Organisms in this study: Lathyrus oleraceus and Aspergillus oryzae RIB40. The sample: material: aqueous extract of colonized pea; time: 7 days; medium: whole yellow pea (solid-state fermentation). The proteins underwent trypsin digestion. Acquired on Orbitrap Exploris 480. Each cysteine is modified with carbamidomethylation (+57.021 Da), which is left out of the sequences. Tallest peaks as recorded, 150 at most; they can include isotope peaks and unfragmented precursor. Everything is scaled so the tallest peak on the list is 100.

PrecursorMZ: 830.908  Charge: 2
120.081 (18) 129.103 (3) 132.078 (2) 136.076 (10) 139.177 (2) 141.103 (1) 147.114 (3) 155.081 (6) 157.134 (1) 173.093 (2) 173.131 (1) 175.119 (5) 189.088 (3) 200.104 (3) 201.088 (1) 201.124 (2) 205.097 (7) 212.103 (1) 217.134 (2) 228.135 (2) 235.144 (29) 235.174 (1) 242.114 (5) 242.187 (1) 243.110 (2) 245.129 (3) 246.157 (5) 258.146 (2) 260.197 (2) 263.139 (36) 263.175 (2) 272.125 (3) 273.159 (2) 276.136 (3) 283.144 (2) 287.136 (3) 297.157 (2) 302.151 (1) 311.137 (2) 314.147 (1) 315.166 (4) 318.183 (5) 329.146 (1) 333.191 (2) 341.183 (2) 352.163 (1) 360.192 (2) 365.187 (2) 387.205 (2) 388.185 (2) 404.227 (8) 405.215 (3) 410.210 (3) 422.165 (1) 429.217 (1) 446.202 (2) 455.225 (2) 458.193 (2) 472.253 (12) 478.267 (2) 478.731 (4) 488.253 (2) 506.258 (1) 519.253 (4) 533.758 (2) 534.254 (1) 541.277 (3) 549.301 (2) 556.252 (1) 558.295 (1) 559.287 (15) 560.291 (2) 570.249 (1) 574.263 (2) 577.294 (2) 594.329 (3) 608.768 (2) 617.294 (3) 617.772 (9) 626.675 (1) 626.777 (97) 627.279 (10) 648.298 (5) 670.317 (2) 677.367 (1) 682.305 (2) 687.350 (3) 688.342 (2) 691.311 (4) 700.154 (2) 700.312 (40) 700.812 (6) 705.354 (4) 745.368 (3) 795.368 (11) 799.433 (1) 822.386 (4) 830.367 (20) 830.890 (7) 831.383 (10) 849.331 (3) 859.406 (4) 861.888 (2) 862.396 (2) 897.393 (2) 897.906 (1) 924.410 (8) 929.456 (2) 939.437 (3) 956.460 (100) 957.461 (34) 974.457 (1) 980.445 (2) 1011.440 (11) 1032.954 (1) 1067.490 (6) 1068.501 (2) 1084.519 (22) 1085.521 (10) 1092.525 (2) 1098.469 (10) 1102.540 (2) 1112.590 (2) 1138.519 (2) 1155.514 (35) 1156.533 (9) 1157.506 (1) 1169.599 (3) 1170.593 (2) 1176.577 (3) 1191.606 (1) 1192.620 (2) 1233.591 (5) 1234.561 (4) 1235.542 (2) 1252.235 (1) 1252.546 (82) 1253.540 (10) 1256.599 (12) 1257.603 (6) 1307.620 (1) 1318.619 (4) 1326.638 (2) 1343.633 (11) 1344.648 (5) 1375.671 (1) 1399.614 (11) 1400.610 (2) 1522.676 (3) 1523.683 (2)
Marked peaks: 175.119 [y(1)] | 246.157 [y(2)] | 472.253 [y(4)] | 559.287 [y(5)] | 745.368 [y(6)] | 859.406 [y(7)] | 956.460 [y(8)] | 478.731 [y(8) 2+] | 1084.519 [y(9)] | 1256.599 [y(11)] | 1343.633 [y(12)] | 205.097 [b(2)] | 318.183 [b(3)] | 405.215 [b(4)] | 506.258 [b(5)] | 577.294 [b(6)] | 705.354 [b(7)] | 1102.540 [b(10)] | 455.225 [y(4)-NH3] | 541.277 [y(5)-H2O] | 939.437 [y(8)-NH3] | 1067.490 [y(9)-NH3] | 533.758 [y(9)-H2O 2+] | 1138.519 [y(10)-NH3] | 387.205 [b(4)-H2O] | 488.253 [b(5)-H2O] | 687.350 [b(7)-H2O] | 478.267 [a(5)] | 549.301 [a(6)] | 677.367 [a(7)] | 822.386 [p-NH3 2+] | 258.146 [internal GLS] | 297.157 [internal AQP] | 388.185 [internal STAQ] | 120.081 [immonium F] | 560.291 [y(5) 13C] | 957.461 [y(8) 13C] | 1068.501 [y(9)-NH3 13C] | 1085.521 [y(9) 13C] | 1257.603 [y(11) 13C] | 1344.648 [y(12) 13C]
Candidates: {"FGLSTAQPNWSPEAR": "very high"}
Intensity explained: 34%
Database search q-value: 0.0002
Precursor neutral mass: 1659.801 Da
Residues the ladder does not order: F1-G2, P12-E13
Probable co-eluting peptide: VYFPGSSEFEDASAR (2+, m/z 831.37): 263.139 [b(2)] | 333.191 [y(3)] | 404.227 [y(4)] | 410.210 [b(3)] | 519.253 [y(5)] | 648.298 [y(6)] | 795.368 [y(7)] | 924.410 [y(8)] | 1011.440 [y(9)] | 1098.469 [y(10)] | 1252.546 [y(12)] | 1399.614 [y(13)]